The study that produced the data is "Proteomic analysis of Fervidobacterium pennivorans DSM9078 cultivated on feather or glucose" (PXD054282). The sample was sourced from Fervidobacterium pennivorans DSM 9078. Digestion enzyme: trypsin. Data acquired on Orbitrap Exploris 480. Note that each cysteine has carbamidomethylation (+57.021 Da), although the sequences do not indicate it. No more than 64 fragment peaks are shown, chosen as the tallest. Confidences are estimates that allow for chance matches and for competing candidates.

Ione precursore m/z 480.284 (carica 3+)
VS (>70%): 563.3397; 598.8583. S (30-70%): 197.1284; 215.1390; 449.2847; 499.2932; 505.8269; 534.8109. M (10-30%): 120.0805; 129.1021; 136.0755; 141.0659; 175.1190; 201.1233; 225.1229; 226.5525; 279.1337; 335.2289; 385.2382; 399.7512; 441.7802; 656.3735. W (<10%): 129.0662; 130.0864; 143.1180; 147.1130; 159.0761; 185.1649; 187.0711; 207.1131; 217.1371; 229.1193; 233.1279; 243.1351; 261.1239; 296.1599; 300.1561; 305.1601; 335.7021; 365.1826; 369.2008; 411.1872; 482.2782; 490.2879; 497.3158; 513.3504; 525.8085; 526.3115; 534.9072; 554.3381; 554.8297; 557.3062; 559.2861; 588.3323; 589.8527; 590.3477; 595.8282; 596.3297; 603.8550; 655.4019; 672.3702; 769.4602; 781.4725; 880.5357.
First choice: ELADIVERPIRK, 99%
Modifications: none; Molecular formula: C63H111N19O19; Theoretical neutral mass: 1437.8304 Da; Matched intensity: 55%; Bonds covered: 9 of 11; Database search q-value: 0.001; From protein: Integral membrane protein (Ferpe_0395, H9UAJ2); Species: Fervidobacterium pennivorans; Neutral mass: 1437.830 Da
Matched peaks:
y(1)-18: 129.10
y(1)-17: 130.09
y(1): 147.11
int. AD-28: 159.08
int. AD: 187.07
int. DI-28: 201.12
a(2): 215.14
b(2)-18: 225.12
int. DI: 229.12
b(2): 243.14
b(3)-18: 296.16
int. LAD: 300.16
y(5)^2: 335.23
y(6)^2: 399.75
b(4)-18: 411.19
y(7)^2: 449.28
y(8)-17^2: 497.32
y(8)^2: 505.83
y(4): 513.35
y(9)-18^2: 554.34
y(9)-17^2: 554.83
y(9)^2: 563.34
y(10)-18^2: 589.85
y(10)-17^2: 590.35
y(10)^2: 598.86
y(11)^2: 655.40
y(6)-17: 781.47
y(7)-17: 880.54
Probable co-eluting peptide: RGETIVIIGPSGGGK, charge 3, m/z 480.94; its peaks: b(5) 557.31, y(7) 559.29, b(6) 656.37, y(8) 672.37, b(7) 769.46